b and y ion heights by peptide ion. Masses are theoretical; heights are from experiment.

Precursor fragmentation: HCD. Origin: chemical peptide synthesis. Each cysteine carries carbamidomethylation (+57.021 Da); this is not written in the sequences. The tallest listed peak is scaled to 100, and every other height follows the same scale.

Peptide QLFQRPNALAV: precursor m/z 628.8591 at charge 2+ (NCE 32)
BEGIN PEAKS
(118.09, 34) [y1]
(189.12, 52) [y2]
(242.15, 38) [b2]
(302.21, 3) [y3]
(389.22, 12) [b3]
(442.74, 6) [b7^2]
(478.26, 22) [b8^2]
(570.32, 8) [b10^2]
(584.34, 7) [y6]
(673.38, 7) [b5]
(740.44, 19) [y7]
(770.43, 4) [b6]
(868.50, 35) [y8]
(884.47, 6) [b7]
(955.51, 30) [b8]
(1015.57, 100) [y9]
(1068.59, 20) [b9]
(1128.65, 10) [y10]
(1139.63, 7) [b10]
END PEAKS

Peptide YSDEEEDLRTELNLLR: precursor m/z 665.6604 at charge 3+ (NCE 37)
BEGIN PEAKS
(175.12, 32) [y1]
(251.10, 11) [b2]
(288.20, 4) [y2]
(366.13, 4) [b3]
(401.29, 4) [y3]
(507.81, 5) [y8^2]
(515.33, 5) [y4]
(564.35, 100) [y9^2]
(621.86, 11) [y10^2]
(628.41, 10) [y5]
(686.38, 12) [y11^2]
(750.90, 18) [y12^2]
(757.46, 4) [y6]
(815.43, 29) [y13^2]
(858.50, 13) [y7]
(872.94, 36) [y14^2]
(916.46, 48) [y15^2]
END PEAKS

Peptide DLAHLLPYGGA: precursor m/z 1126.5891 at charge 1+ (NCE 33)
BEGIN PEAKS
(229.12, 1) [b2]
(367.16, 2) [y4]
(437.21, 75) [b4]
(464.21, 17) [y5]
(550.30, 100) [b5]
(577.30, 12) [y6]
(663.38, 48) [b6]
(827.44, 3) [y8]
(923.50, 2) [b8]
END PEAKS

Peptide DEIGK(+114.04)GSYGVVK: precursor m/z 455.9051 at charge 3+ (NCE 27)
BEGIN PEAKS
(147.11, 22) [y1]
(245.08, 84) [b2]
(246.18, 22) [y2]
(283.17, 3) [y5^2]
(329.16, 1) [b5^2]
(345.25, 3) [y3]
(358.16, 6) [b3]
(402.27, 26) [y4]
(415.18, 2) [b4]
(476.27, 41) [y8^2]
(504.78, 56) [y9^2]
(561.32, 57) [y10^2]
(565.33, 22) [y5]
(652.37, 13) [y6]
(709.39, 100) [y7]
(801.37, 2) [b7]
(951.53, 7) [y8]
(1008.55, 14) [y9]
END PEAKS

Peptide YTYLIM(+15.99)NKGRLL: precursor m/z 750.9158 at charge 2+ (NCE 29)
BEGIN PEAKS
(245.19, 4) [y2]
(265.12, 58) [b2]
(401.29, 11) [y3]
(424.24, 14) [y7^2]
(428.18, 68) [b3]
(458.31, 58) [y4]
(480.79, 28) [y8^2]
(537.33, 41) [y9^2]
(541.27, 51) [b4]
(586.40, 23) [y5]
(618.86, 100) [y10^2]
(628.83, 53) [b10^2]
(654.35, 10) [b5]
(669.38, 46) [y11^2]
(685.37, 25) [b11^2]
(700.45, 56) [y6]
(801.39, 2) [b6]
(847.48, 82) [y7]
(960.57, 71) [y8]
(1043.52, 2) [b8]
(1073.65, 34) [y9]
(1100.54, 1) [b9]
(1236.71, 25) [y10]
(1337.76, 2) [y11]
END PEAKS

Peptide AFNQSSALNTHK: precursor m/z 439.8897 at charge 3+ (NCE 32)
BEGIN PEAKS
(147.11, 31) [y1]
(219.11, 44) [b2]
(284.17, 56) [y2]
(306.68, 10) [y5^2]
(333.16, 7) [b3]
(342.20, 8) [y6^2]
(385.22, 37) [y3]
(385.71, 17) [y7^2]
(429.23, 17) [y8^2]
(461.21, 3) [b4]
(493.26, 9) [y9^2]
(499.26, 84) [y4]
(550.28, 16) [y10^2]
(612.35, 69) [y5]
(683.38, 61) [y6]
(770.42, 75) [y7]
(857.45, 100) [y8]
(985.51, 4) [y9]
END PEAKS

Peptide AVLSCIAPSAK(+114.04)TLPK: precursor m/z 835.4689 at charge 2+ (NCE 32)
BEGIN PEAKS
(147.11, 3) [y1]
(171.11, 21) [b2]
(244.17, 16) [y2]
(284.20, 14) [b3]
(357.25, 2) [y3]
(371.23, 7) [b4]
(458.30, 6) [y4]
(478.28, 5) [y8^2]
(513.80, 2) [y9^2]
(531.26, 6) [b5]
(644.34, 2) [b6]
(650.36, 2) [y11^2]
(700.44, 5) [y5]
(715.38, 2) [b7]
(771.47, 4) [y6]
(858.50, 4) [y7]
(955.56, 100) [y8]
(1026.59, 61) [y9]
(1139.68, 19) [y10]
(1299.71, 11) [y11]
(1386.74, 15) [y12]
(1499.83, 3) [y13]
END PEAKS

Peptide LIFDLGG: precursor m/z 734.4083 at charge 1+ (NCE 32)
BEGIN PEAKS
(133.06, 2) [y2]
(227.18, 100) [b2]
(246.14, 27) [y3]
(361.17, 4) [y4]
(374.24, 9) [b3]
(489.27, 76) [b4]
(508.24, 10) [y5]
(602.35, 5) [b5]
(659.38, 2) [b6]
END PEAKS

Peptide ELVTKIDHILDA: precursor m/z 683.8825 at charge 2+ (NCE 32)
BEGIN PEAKS
(243.13, 100) [b2]
(318.17, 6) [y3]
(342.20, 14) [b3]
(431.25, 3) [y4]
(443.25, 7) [b4]
(462.76, 3) [y8^2]
(468.76, 23) [b8^2]
(513.28, 11) [y9^2]
(525.30, 7) [b9^2]
(562.82, 14) [y10^2]
(568.31, 17) [y5]
(571.34, 2) [b5]
(619.36, 7) [y11^2]
(683.34, 29) [y6]
(796.42, 19) [y7]
(799.46, 7) [b7]
(924.51, 20) [y8]
(936.51, 19) [b8]
(1025.56, 48) [y9]
(1049.60, 7) [b9]
(1124.63, 24) [y10]
END PEAKS

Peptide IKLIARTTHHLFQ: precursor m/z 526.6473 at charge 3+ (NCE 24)
BEGIN PEAKS
(147.08, 19) [y1]
(242.19, 13) [b2]
(294.14, 12) [y2]
(355.27, 3) [b3]
(407.23, 1) [y3]
(544.29, 2) [y4]
(555.79, 4) [y9^2]
(586.36, 9) [b10^2]
(612.34, 15) [y10^2]
(642.90, 18) [b11^2]
(668.88, 100) [y11^2]
(716.43, 23) [b12^2]
(732.93, 19) [y12^2]
END PEAKS

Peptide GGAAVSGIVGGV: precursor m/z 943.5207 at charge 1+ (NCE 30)
BEGIN PEAKS
(175.11, 5) [y2]
(186.09, 12) [b3]
(232.13, 9) [y3]
(257.12, 54) [b4]
(331.20, 37) [y4]
(356.19, 57) [b5]
(443.22, 24) [b6]
(444.28, 4) [y5]
(500.25, 58) [b7]
(501.30, 9) [y6]
(588.34, 20) [y7]
(613.33, 100) [b8]
(687.40, 4) [y8]
(712.40, 29) [b9]
(769.42, 9) [b10]
(826.44, 10) [b11]
END PEAKS

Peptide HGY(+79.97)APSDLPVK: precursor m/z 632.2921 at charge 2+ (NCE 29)
BEGIN PEAKS
(147.11, 27) [y1]
(195.09, 20) [b2]
(246.18, 7) [y2]
(343.23, 84) [y3]
(404.64, 2) [b7^2]
(438.12, 24) [b3]
(456.32, 68) [y4]
(461.18, 7) [b8^2]
(509.15, 24) [b4]
(509.71, 8) [b9^2]
(563.76, 1) [y10^2]
(571.34, 3) [y5]
(658.38, 1) [y6]
(693.24, 3) [b6]
(755.43, 19) [y7]
(808.27, 92) [b7]
(826.47, 13) [y8]
(921.35, 100) [b8]
(1018.40, 1) [b9]
(1069.50, 18) [y9]
(1117.47, 22) [b10]
(1126.52, 50) [y10]
END PEAKS

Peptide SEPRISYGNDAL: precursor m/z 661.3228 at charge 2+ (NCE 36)
BEGIN PEAKS
(132.10, 38) [y1]
(203.14, 23) [y2]
(217.08, 52) [b2]
(470.24, 23) [b4]
(560.26, 4) [b10^2]
(583.32, 11) [b5]
(670.35, 25) [b6]
(833.42, 23) [b7]
(890.44, 27) [b8]
(1004.48, 25) [b9]
(1105.56, 39) [y10]
(1119.51, 100) [b10]
(1190.54, 11) [b11]
END PEAKS

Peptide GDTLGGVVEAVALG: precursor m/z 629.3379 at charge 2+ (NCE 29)
BEGIN PEAKS
(173.06, 5) [b2]
(189.12, 100) [y2]
(260.16, 21) [y3]
(274.10, 50) [b3]
(387.19, 17) [b4]
(444.21, 7) [b5]
(501.23, 5) [b6]
(600.30, 31) [b7]
(699.37, 10) [b8]
(828.41, 8) [b9]
(899.45, 51) [b10]
(998.52, 30) [b11]
(1069.55, 56) [b12]
END PEAKS